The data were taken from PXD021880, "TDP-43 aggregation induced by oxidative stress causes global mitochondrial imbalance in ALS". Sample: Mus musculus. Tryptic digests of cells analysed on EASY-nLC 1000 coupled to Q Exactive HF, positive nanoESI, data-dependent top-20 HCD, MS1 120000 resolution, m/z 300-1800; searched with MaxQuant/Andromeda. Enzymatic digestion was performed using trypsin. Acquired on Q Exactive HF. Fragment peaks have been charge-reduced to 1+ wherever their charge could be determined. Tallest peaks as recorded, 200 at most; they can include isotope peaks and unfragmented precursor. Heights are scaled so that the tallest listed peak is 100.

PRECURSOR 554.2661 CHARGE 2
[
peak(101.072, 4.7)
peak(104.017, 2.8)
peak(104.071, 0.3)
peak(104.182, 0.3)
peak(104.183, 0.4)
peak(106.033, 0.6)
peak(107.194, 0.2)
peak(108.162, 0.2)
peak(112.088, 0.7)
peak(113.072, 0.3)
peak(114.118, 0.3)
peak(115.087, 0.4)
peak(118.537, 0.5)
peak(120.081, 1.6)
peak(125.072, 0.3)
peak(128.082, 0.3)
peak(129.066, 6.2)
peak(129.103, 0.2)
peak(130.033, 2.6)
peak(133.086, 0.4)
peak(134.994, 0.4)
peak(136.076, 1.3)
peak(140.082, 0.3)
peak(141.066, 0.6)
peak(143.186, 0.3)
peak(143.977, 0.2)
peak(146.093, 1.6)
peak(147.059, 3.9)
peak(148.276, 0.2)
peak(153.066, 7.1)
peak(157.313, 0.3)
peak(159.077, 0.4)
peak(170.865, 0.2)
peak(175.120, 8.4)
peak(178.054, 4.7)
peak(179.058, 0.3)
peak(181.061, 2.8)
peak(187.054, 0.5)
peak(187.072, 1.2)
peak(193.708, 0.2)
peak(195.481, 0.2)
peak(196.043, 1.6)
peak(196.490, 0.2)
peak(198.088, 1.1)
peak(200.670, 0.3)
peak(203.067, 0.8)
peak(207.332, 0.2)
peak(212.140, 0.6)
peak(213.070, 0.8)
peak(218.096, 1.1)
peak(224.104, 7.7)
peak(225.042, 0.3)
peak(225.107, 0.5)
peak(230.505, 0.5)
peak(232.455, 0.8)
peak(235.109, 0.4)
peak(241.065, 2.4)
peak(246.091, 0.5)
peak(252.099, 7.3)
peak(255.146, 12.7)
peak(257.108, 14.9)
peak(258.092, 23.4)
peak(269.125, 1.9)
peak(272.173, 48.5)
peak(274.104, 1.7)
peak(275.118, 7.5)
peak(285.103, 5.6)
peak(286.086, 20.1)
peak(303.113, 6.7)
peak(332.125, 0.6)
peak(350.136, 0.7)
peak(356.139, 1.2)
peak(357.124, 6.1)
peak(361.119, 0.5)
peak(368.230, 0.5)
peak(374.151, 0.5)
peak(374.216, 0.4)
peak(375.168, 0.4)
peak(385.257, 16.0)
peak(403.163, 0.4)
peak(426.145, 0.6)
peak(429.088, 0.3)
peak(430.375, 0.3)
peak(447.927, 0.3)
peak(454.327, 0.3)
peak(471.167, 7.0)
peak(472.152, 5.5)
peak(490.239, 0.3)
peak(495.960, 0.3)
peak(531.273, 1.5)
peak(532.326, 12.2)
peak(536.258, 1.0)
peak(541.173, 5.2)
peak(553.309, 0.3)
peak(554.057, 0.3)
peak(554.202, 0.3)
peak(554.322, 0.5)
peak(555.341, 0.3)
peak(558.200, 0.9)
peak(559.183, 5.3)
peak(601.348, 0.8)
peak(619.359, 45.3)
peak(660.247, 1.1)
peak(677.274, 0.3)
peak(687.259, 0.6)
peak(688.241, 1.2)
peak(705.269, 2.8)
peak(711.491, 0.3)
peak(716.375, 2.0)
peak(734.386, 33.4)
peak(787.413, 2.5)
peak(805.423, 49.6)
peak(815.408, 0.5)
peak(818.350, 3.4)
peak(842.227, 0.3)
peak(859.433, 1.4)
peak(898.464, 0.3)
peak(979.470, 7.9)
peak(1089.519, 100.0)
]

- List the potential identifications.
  {"QC[Propionamide]ADSFIPR": "90%"}

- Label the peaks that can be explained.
  101.072  a1
112.088  Imm-R-NH3
120.081  Imm-F
159.077  internal-AD-CO
175.120  y1
187.072  internal-AD
203.067  internal-DS
218.096  internal-C[Propionamide]A-CO
235.109  internal-SF
246.091  internal-C[Propionamide]A
255.146  y2-NH3
272.173  y2
274.104  internal-ADS
275.118  a2
285.103  b2-H2O
286.086  b2-NH3
303.113  b2
332.125  internal-DSF-H2O
350.136  internal-DSF
356.139  b3-H2O
357.124  b3-NH3
361.119  internal-C[Propionamide]AD
368.230  y3-NH3
374.151  b3
385.257  y3
471.167  b4-H2O
472.152  b4-NH3
490.239  y8^2+
532.326  y4
558.200  b5-H2O
559.183  b5-NH3
601.348  y5-H2O
619.359  y5
705.269  b6-H2O
716.375  y6-H2O
734.386  y6
787.413  y7-H2O
805.423  y7
818.350  b7-H2O
979.470  y8

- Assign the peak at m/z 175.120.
  The m/z 175.120 peak is y1, meaning the last residue (R), charge 1+.

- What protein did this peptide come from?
  IgE-binding protein (Iap, P03975), residues 200 to 208; it is shared, with other genes numbering 3.